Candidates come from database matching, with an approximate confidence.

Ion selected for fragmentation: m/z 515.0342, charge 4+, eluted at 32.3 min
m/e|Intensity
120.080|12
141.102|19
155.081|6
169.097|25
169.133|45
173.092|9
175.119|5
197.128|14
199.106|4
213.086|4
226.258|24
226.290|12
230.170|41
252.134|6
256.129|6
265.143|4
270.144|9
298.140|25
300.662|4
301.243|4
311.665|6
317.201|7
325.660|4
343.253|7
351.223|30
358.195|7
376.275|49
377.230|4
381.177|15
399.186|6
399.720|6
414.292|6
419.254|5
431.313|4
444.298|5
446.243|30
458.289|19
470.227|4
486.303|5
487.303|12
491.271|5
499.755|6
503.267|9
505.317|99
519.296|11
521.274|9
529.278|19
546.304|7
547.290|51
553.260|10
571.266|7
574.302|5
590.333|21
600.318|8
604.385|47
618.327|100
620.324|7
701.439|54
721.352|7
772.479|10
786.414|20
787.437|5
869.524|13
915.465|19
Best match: [TMT6plex]-SETAPAETATPAPVEK[TMT6plex]
How sure: firm
Mods: a TMT 6/10/11-plex tag on the N-terminus and a TMT 6/10/11-plex tag on K16
Molecular formula: C84[13C]8H151N19[15N]2O31
Theoretical neutral mass: 2056.1094 Da
Error: -0.8 ppm
Bonds covered: 12 of 15
Protein: Histone H1.5 (H1-5, P16401)
Protein positions: 2-17
Taxon: Homo sapiens
Order not shown by the fragments: P5-A6, T8-T10
Identified fragments: 141.102 [int(AP-CO)] | 155.081 [int(TA-H2O)] | 169.097 [int(AP)] | 169.133 [int(PV-CO)] | 173.092 [int(TA)] | 197.128 [int(PV)] | 199.106 [int(TP)] | 230.170 [tag ion] | 252.134 [int(TAP-H2O)] | 270.144 [int(TAP)] | 298.140 [int(PAE)] | 317.201 [b1] | 351.223 [y4(2+)] | 376.275 [y1] | 399.186 [int(ETAP)] | 446.243 [b2] | 487.303 [y2-H2O] | 505.317 [y2] | 519.296 [a3] | 529.278 [b3-H2O] | 547.290 [b3] | 571.266 [int(PAETAT)] | 590.333 [a4] | 600.318 [b4-H2O] | 604.385 [y3] | 618.327 [b4] | 701.439 [y4] | 772.479 [y5] | 786.414 [b6] | 869.524 [y6] | 915.465 [b7]

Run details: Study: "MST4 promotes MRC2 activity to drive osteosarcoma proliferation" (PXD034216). The sample was sourced from Homo sapiens. Experimental condition: strain: SaOS-2; material: osteosarcoma cells; tmt mix: MST4 overexpression and empty vector control, three replicates each. The proteins underwent trypsin digestion. These are HCD spectra acquired on Orbitrap Fusion.